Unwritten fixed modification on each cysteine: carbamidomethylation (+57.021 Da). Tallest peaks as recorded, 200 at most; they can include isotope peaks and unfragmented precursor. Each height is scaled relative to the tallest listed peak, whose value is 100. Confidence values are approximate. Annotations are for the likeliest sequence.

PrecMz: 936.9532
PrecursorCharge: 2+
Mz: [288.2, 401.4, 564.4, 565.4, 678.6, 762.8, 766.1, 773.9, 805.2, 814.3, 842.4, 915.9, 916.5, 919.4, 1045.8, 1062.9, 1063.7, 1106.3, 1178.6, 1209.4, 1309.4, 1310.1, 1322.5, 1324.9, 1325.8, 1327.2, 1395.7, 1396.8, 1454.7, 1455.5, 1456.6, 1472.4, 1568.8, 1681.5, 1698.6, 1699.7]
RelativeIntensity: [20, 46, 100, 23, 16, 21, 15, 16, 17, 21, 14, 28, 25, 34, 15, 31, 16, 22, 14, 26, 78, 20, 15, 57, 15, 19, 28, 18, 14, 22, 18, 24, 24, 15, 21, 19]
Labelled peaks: 564.4 = y4, 1309.4 = b12, 1324.9 = y10, 401.4 = y3, 1062.9 = y8, 1395.7 = y11, 1209.4 = y9, 916.5 = y7-NH3, 1472.4 = b13, 565.4 = y4 isotope, 1455.5 = b13-NH3, 762.8 = y12 2+, 1698.6 = b15 or y14, 288.2 = y2, 1396.8 = y11 isotope, 1456.6 = b13-NH3 isotope, 805.2 = y6, 1681.5 = b15-NH3 or y14-NH3, 1325.8 = y10 isotope, 1454.7 = b13-H2O
Possible sequences:
  SSSSEADFEQQLYILR (prob. 0.99)
PTMs: none | Calculated mass: 1871.8901 Da | Error: +0.9 ppm | Matched intensity: 67% | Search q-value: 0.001

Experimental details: Derived from Oryza sativa. Conditions of this sample: material: undifferentiated cultured cells; extract: tryptic digest. Enzyme: trypsin. Instrument: LTQ Orbitrap. Expect fragment mass errors of up to 0.5 m/z.